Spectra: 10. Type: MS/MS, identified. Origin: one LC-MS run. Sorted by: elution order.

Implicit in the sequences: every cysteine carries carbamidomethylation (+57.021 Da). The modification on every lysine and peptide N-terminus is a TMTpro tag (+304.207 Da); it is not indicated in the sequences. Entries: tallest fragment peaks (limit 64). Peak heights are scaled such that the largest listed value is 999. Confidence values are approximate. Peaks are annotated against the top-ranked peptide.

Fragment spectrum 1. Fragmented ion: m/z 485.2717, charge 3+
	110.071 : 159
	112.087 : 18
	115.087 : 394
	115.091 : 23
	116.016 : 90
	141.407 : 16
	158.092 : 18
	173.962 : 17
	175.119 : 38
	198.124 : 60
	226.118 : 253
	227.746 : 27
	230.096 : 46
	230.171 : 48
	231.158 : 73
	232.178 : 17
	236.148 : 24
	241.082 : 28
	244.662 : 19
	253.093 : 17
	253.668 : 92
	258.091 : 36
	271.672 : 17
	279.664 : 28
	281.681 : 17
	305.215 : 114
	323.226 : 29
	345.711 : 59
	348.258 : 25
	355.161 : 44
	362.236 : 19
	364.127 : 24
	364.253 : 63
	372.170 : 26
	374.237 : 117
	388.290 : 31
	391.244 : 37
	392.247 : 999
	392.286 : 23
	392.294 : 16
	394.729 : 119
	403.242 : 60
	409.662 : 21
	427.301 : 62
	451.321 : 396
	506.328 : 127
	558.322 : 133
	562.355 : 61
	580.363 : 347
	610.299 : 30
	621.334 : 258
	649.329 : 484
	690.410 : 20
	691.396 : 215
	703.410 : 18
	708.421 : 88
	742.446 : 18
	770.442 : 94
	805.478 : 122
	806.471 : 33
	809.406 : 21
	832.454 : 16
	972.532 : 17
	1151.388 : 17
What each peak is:
- y_1, 451.321
- y_2, 580.363
- y_3, 708.421
- y_4, 805.478
- y_4++, 403.242
- b_1, 392.247
- b_3, 649.329
- y_2-H2O, 562.355
- y_2-H2O++, 281.681
- y_3-H2O, 690.410
- y_3-NH3, 691.396
- y_3-H2O++, 345.711
- y_4-NH3++, 394.729
- a_1, 364.253
- a_3, 621.334
- PQ-CO internal, 198.124
- PQ internal, 226.118
- PC-CO internal, 230.096
- PC internal, 258.091
- PQE internal, 355.161
- intact tag, 305.215
Proposed sequence: SPCPQEK
Estimated probability: 98%
Alternatives: none in contention
Elemental formula: C50[13C]14H106N12[15N]4O19S
Protein: Serine/arginine repetitive matrix protein 2 (SRRM2, Q9UQ35)
Protein positions: 1014-1020
Precursor neutral mass: 1452.793 Da
Order taken from the database: P2-C3

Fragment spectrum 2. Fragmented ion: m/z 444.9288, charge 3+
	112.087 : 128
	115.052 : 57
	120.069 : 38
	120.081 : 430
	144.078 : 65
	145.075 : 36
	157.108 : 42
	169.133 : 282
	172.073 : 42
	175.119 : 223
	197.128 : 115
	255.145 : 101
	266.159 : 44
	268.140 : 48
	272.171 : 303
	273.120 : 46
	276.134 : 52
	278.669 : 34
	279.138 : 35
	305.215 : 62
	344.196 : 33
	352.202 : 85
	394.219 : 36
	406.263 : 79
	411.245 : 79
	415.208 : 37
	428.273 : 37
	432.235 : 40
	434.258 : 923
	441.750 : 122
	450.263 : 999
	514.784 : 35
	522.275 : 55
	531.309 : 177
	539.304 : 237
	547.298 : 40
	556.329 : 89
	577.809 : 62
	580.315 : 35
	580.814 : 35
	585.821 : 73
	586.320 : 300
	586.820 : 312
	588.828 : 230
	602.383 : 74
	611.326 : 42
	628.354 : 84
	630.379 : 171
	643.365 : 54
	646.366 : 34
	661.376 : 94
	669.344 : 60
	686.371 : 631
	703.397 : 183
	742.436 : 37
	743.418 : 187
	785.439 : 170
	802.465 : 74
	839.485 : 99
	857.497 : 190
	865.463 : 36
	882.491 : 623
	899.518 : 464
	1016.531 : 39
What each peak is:
- y_1, 175.119
- y_2, 272.171
- y_3, 428.273
- y_4, 556.329
- y_4++, 278.669
- y_5, 703.397
- y_5++, 352.202
- y_6, 802.465
- y_7, 899.518
- y_7++, 450.263
- b_1, 434.258
- b_2, 531.309
- b_3, 630.379
- y_1-H2O, 157.108
- y_2-NH3, 255.145
- y_3-NH3, 411.245
- y_4-NH3, 539.304
- y_5-NH3, 686.371
- y_6-NH3, 785.439
- y_7-NH3, 882.491
- y_7-NH3++, 441.750
- a_1, 406.263
- a_3, 602.383
- PV-CO internal, 169.133
- PV internal, 197.128
- FQ internal, 276.134
- PVF internal, 344.196
- FQR internal, 432.235
- PVFQR internal, 628.354
- Imm-R-NH3, 112.087
- Imm-F, 120.081
- intact tag, 305.215
Proposed sequence: EPVFQRPR
Estimated probability: 99%
Alternatives: none in contention
Elemental formula: C54[13C]7H98N16[15N]2O15
Protein: Small ribosomal subunit protein mS23 (MRPS23, Q9Y3D9)
Protein positions: 43-50
Precursor neutral mass: 1331.765 Da
Order taken from the database: none

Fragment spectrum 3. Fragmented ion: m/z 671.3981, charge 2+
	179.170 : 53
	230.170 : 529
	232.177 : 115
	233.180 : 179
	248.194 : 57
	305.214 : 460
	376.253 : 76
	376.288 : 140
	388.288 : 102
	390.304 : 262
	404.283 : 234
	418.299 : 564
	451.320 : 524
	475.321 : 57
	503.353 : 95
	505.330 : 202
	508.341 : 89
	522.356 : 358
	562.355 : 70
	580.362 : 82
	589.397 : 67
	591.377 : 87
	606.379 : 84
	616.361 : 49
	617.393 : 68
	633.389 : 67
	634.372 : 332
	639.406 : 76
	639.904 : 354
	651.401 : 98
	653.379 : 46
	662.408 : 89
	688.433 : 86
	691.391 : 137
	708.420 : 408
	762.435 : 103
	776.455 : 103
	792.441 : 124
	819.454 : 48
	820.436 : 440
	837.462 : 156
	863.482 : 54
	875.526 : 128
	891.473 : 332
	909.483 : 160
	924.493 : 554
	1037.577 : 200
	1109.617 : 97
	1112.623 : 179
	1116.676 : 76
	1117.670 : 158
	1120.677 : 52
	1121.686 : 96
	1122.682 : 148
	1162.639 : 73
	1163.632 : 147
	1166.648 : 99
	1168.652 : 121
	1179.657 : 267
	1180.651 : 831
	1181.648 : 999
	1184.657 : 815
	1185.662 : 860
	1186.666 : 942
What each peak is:
- y_1, 451.320
- y_2, 522.356
- y_3, 651.401
- y_4, 708.420
- y_5, 837.462
- y_6, 924.493
- b_1, 418.299
- b_2, 505.330
- b_3, 634.372
- b_4, 691.391
- b_5, 820.436
- b_6, 891.473
- y_3-H2O, 633.389
- y_5-H2O, 819.454
- b_3-H2O, 616.361
- a_1, 390.304
- a_3, 606.379
- a_5, 792.441
- a_6, 863.482
- intact tag, 305.214
Proposed sequence: LSEGEAK
Estimated probability: 99%
Alternatives: none in contention
Elemental formula: C46[13C]14H102N10[15N]4O19
Protein: Transport and Golgi organization protein 1 homolog (MIA3, Q5JRA6)
Protein positions: 677-683
Precursor neutral mass: 1340.782 Da
Order taken from the database: none

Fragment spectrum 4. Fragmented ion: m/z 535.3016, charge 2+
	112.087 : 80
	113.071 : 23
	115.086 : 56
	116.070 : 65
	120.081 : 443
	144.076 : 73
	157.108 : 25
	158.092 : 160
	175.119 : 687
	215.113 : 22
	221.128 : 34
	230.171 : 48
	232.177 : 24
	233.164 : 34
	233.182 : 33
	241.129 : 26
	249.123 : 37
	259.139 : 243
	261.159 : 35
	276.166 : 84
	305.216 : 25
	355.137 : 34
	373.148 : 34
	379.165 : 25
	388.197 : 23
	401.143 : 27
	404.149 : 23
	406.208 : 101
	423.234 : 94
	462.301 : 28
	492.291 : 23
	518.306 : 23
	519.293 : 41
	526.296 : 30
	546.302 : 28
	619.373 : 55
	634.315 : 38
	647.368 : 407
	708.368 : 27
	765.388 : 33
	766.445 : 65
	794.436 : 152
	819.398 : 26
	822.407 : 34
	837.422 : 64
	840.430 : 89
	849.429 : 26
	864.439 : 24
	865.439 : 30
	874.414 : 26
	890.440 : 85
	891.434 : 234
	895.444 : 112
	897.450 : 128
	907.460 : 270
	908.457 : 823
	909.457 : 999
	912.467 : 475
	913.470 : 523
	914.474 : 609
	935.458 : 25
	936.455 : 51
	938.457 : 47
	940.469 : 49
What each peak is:
- y_1, 175.119
- y_2, 276.166
- y_3, 423.234
- y_6, 708.368
- b_4, 647.368
- b_5, 794.436
- y_1-H2O, 157.108
- y_1-NH3, 158.092
- y_2-NH3, 259.139
- y_3-NH3, 406.208
- y_4-H2O, 518.306
- y_4-NH3, 519.293
- y_5-NH3, 634.315
- a_4, 619.373
- a_5, 766.445
- prec-H2O++, 526.296
- Imm-R-NH3, 112.087
- Imm-F, 120.081
- intact tag, 305.216
Proposed sequence: GGDLFTR
Estimated probability: 95%
Alternatives: none in contention
Elemental formula: C41[13C]7H77N11[15N]2O14
Precursor neutral mass: 1068.589 Da
Order taken from the database: G2-L4

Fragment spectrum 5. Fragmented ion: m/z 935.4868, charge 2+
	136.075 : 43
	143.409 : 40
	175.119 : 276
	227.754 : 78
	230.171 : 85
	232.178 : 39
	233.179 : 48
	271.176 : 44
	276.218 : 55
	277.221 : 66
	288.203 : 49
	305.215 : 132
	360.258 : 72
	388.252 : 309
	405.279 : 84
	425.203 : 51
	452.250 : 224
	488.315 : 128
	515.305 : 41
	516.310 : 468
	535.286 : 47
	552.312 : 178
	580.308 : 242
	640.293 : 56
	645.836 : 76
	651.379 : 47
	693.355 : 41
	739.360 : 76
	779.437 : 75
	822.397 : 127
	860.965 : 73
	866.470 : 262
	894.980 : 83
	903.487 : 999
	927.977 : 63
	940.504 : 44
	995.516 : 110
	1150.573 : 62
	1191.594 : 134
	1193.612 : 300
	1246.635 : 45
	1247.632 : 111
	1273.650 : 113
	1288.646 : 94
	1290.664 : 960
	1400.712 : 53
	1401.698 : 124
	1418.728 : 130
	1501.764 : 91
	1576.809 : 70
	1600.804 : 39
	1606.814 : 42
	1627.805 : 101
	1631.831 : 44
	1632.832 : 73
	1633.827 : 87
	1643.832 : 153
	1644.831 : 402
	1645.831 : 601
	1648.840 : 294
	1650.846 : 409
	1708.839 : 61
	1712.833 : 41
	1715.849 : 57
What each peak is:
- y_1, 175.119
- y_2, 288.203
- y_4, 552.312
- y_5, 651.379
- y_6, 779.437
- y_7, 866.470
- y_8, 995.516
- y_10, 1193.612
- y_11, 1290.664
- y_11++, 645.836
- y_12, 1418.728
- b_1, 452.250
- b_2, 580.308
- y_2-NH3, 271.176
- y_4-NH3, 535.286
- y_11-NH3, 1273.650
- y_12-H2O, 1400.712
- b_2-CH4SO, 516.310
- b_6-CH4SO, 940.504
- b_10-H2O, 1401.698
- prec-CH4SO++, 903.487
- PPTE internal, 425.203
- PPTESQ internal, 640.293
- Imm-Y, 136.075
- intact tag, 305.215
Proposed sequence: M[Oxidation]QPPTESQVTYLR
Estimated probability: 99%
Alternatives: none in contention
Elemental formula: C75[13C]7H133N19[15N]2O26S
Protein: Probable ATP-dependent RNA helicase DHX37 (DHX37, Q8IY37)
Protein positions: 914-926
Precursor neutral mass: 1868.959 Da
Order taken from the database: P4-T5, T10-Y11

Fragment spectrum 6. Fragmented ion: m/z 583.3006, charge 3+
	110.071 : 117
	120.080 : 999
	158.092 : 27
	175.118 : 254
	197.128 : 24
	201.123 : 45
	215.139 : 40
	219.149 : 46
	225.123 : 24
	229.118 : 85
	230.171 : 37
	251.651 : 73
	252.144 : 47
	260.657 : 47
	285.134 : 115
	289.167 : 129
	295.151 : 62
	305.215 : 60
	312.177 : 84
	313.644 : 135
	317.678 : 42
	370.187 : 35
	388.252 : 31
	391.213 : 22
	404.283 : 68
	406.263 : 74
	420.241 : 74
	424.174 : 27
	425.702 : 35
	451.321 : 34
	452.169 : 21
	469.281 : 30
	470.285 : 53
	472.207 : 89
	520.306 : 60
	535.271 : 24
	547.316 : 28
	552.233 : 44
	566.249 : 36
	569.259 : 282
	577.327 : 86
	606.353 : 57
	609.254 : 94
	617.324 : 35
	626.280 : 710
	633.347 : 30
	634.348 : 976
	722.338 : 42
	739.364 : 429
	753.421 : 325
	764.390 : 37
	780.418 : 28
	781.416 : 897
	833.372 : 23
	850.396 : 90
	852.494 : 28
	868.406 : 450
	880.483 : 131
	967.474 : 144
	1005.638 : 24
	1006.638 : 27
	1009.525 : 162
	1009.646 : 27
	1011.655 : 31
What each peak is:
- y_1, 175.118
- y_2, 312.177
- y_3, 472.207
- y_4, 569.259
- y_4++, 285.134
- y_5, 626.280
- y_5++, 313.644
- y_6, 739.364
- y_6++, 370.187
- y_7, 868.406
- y_8, 967.474
- b_1, 406.263
- b_2, 520.306
- b_3, 577.327
- b_4, 634.348
- b_5, 781.416
- b_6, 880.483
- b_7, 1009.525
- y_1-NH3, 158.092
- y_2-NH3, 295.151
- y_4-NH3, 552.233
- y_5-NH3, 609.254
- y_6-NH3, 722.338
- y_7-H2O, 850.396
- y_7-H2O++, 425.702
- b_4-NH3, 617.324
- b_5-NH3, 764.390
- a_4, 606.353
- a_5, 753.421
- a_6, 852.494
- VE-CO internal, 201.123
- VE internal, 229.118
- GPCH internal, 452.169
- Imm-H, 110.071
- Imm-F, 120.080
- intact tag, 305.215
Proposed sequence: TNGGFVELGPCHR
Estimated probability: 99%
Alternatives: none in contention
Elemental formula: C69[13C]7H119N21[15N]2O22S
Protein: N-acetylgalactosaminyltransferase 7 (GALNT7, Q86SF2)
Protein positions: 552-564
Precursor neutral mass: 1746.880 Da
Order taken from the database: none

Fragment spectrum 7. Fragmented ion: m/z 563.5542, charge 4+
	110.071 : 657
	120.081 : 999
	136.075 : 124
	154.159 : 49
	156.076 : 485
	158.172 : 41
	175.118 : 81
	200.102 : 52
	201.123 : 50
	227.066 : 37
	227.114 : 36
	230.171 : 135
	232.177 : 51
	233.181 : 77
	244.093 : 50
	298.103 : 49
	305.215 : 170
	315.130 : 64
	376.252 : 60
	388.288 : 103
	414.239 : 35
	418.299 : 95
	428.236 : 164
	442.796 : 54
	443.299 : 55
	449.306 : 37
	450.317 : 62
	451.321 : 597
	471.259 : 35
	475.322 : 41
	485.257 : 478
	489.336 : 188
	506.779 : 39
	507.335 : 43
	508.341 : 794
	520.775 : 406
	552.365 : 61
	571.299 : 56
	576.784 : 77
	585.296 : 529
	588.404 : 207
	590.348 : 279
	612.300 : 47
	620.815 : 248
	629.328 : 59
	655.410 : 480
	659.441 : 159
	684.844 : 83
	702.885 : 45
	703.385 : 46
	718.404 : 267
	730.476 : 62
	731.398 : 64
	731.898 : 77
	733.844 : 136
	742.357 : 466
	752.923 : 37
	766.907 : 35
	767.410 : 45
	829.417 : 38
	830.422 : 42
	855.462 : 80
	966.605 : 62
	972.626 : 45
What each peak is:
- y_1, 451.321
- y_2, 508.341
- y_3, 655.410
- y_11++, 767.410
- b_1, 376.252
- b_2, 475.322
- b_3, 590.348
- b_4, 718.404
- b_5, 855.462
- b_5++, 428.236
- b_6++, 485.257
- b_7++, 520.775
- b_8++, 585.296
- b_9++, 620.815
- b_10++, 684.844
- b_11++, 742.357
- b_8-NH3++, 576.784
- b_9-NH3++, 612.300
- b_11-NH3++, 733.844
- AQ internal, 200.102
- DQ internal, 244.093
- NAE internal, 315.130
- Imm-H, 110.071
- Imm-F, 120.081
- intact tag, 305.215
Proposed sequence: AVDQHNAEAQDIFGK
Estimated probability: 99%
Alternatives: none in contention
Elemental formula: C86[13C]14H157N23[15N]4O31
Protein: Kinesin-like protein KIF11 (KIF11, P52732)
Protein positions: 522-536
Precursor neutral mass: 2250.188 Da
Order taken from the database: none

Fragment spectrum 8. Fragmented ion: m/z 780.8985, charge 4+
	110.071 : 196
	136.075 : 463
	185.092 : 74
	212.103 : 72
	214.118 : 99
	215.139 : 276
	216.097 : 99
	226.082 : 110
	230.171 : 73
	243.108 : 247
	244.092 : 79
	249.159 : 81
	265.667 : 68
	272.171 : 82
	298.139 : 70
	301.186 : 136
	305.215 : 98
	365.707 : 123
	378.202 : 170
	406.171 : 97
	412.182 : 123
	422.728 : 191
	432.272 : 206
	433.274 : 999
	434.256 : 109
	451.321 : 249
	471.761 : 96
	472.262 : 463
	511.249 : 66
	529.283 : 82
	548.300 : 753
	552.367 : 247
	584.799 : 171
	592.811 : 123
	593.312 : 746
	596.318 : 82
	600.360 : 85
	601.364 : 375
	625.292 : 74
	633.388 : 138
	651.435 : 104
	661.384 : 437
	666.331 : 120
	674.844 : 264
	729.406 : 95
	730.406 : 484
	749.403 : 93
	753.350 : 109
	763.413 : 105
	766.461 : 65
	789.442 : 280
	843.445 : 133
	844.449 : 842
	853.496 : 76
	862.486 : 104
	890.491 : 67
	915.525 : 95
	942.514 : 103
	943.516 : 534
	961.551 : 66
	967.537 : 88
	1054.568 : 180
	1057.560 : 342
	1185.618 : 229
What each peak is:
- y_1, 451.321
- y_2, 552.367
- y_3, 651.435
- y_4, 766.461
- y_5, 853.496
- y_6, 967.537
- y_7, 1054.568
- y_8++, 596.318
- b_1, 434.256
- b_2, 548.300
- b_3, 661.384
- b_4, 789.442
- b_5, 890.491
- a_3, 633.388
- Imm-H, 110.071
- Imm-Y, 136.075
- intact tag, 305.215
Proposed sequence: ENIQTTNYNTALDFHSNSDVTK
Estimated probability: 99%
Alternatives: none in contention
Elemental formula: C122[13C]14H212N32[15N]4O47
Protein: Outer kinetochore KNL1 complex subunit KNL1 (KNL1, Q8NG31)
Protein positions: 1535-1556
Precursor neutral mass: 3119.565 Da
Order taken from the database: T6-F14

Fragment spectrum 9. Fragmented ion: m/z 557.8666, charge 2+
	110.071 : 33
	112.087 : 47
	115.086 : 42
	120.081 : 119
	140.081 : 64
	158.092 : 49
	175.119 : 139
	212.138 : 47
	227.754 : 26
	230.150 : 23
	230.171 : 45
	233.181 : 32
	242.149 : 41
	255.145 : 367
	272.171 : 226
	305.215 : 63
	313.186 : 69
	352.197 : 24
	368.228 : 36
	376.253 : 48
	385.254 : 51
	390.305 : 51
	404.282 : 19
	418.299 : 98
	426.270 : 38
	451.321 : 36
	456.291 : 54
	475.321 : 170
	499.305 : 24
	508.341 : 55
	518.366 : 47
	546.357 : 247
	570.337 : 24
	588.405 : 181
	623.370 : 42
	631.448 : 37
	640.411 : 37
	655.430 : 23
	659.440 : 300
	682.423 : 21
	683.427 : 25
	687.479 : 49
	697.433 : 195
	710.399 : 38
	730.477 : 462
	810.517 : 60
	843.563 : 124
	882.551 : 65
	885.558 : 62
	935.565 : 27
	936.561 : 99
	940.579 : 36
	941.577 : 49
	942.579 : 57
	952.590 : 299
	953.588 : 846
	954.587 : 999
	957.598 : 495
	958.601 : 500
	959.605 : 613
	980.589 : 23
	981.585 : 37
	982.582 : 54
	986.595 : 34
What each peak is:
- y_1, 175.119
- y_2, 272.171
- y_3, 385.254
- y_4, 456.291
- y_6, 640.411
- y_7, 697.433
- b_1, 418.299
- b_2, 475.321
- b_3, 546.357
- b_4, 659.440
- b_5, 730.477
- b_6, 843.563
- y_1-NH3, 158.092
- y_2-NH3, 255.145
- y_3-NH3, 368.228
- a_1, 390.305
- a_3, 518.366
- a_4, 631.448
- GAL internal, 242.149
- GALA internal, 313.186
- Imm-R-NH3, 112.087
- intact tag, 305.215
Proposed sequence: LGALALPR
Estimated probability: 99%
Alternatives: none in contention
Elemental formula: C45[13C]7H92N12[15N]2O12
Protein: Sterile alpha motif domain-containing protein 1 (SAMD1, Q6SPF0)
Protein positions: 292-299
Precursor neutral mass: 1113.719 Da
Order taken from the database: none

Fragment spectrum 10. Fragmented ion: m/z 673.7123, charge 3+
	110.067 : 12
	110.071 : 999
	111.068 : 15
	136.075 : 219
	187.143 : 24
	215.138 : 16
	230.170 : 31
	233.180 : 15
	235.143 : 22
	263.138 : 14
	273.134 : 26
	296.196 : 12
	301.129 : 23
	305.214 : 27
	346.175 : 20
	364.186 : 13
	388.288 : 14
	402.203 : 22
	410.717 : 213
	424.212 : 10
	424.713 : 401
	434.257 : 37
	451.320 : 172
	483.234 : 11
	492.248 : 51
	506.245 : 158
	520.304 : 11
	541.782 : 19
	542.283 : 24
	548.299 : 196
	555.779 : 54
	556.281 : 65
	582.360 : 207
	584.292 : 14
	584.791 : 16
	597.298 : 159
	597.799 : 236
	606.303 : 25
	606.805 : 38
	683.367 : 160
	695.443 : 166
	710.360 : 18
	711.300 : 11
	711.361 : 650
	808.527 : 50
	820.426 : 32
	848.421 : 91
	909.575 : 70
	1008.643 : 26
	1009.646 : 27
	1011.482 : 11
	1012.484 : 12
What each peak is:
- y_1, 451.320
- y_2, 582.360
- y_3, 695.443
- y_4, 808.527
- y_5, 909.575
- y_6, 1008.643
- b_1, 434.257
- b_2, 548.299
- b_3, 711.361
- b_4, 848.421
- b_4++, 424.713
- b_5, 1011.482
- b_5++, 506.245
- b_6++, 555.779
- b_7++, 606.303
- b_7-H2O++, 597.298
- a_2, 520.304
- a_3, 683.367
- a_4, 820.426
- TI-CO internal, 187.143
- TI internal, 215.138
- YV-CO internal, 235.143
- YV internal, 263.138
- YH-CO internal, 273.134
- YH internal, 301.129
- YVT-H2O internal, 346.175
- YVT internal, 364.186
- Imm-H, 110.071
- Imm-Y, 136.075
- intact tag, 305.214
- b_6++ isotope, 556.281
- y_6 isotope, 1009.646
- b_5 isotope, 1012.484
Proposed sequence: ENYHYVTILMK
Estimated probability: 99%
Alternatives: none in contention
Elemental formula: C81[13C]14H149N17[15N]4O24S
Protein: Nucleotide triphosphate diphosphatase NUDT15 (NUDT15, Q9NV35)
Protein positions: 88-98
Precursor neutral mass: 2018.115 Da
Order taken from the database: none

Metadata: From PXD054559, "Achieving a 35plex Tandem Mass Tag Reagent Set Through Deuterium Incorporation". The sample analysed here came from Homo sapiens. Sample details: material: cells. The protease here was trypsin. Precursors were fragmented using HCD.